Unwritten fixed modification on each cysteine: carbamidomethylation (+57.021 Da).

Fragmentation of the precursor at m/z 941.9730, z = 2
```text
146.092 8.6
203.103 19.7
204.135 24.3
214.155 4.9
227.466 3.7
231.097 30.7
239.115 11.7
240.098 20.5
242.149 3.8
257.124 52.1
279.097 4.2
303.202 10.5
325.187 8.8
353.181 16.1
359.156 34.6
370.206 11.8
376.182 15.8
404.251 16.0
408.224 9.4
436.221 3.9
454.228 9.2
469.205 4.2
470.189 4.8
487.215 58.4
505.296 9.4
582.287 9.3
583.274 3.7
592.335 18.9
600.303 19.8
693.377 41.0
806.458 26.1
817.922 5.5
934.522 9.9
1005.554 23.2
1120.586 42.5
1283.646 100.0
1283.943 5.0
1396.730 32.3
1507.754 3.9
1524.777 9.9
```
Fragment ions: 204.135 (y2); 303.202 (y3); 404.251 (y4); 505.296 (y5); 592.335 (y6); 693.377 (y7); 806.458 (y8); 934.522 (y9); 1005.554 (y10); 1120.586 (y11); 1283.646 (y12); 1396.730 (y13); 1524.777 (y14); 231.097 (b2); 359.156 (b3); 487.215 (b4); 600.303 (b5); 1507.754 (y14-NH3); 817.922 (y15-H2O++); 469.205 (b4-H2O); 470.189 (b4-NH3); 582.287 (b5-H2O); 583.274 (b5-NH3); 203.103 (a2); 214.155 (int(QI-CO)); 242.149 (int(QI)); 257.124 (int(QQ)); 279.097 (int(YD)); 370.206 (int(QQI))
Top candidate: TEQQIYDAQITSTTVGK
Estimated probability: 99%
Formula: C80H131N21O31 | Calculated monoisotopic mass: 1881.9320 Da | Precursor error: -0.3 ppm | Explained intensity: 85% | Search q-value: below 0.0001 | Protein match: PrkA AAA domain-containing protein (MXAN_4046, Q1D548) | Location: 405-421 | Species: Myxococcus xanthus | Order not fixed by the main ion series: T1-E2, G16-K17

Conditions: The sample material stems from Myxococcus xanthus DK 1622. Sample conditions: strain: DK1622 derivative. Proteolysis was carried out with trypsin. Measured on Q Exactive.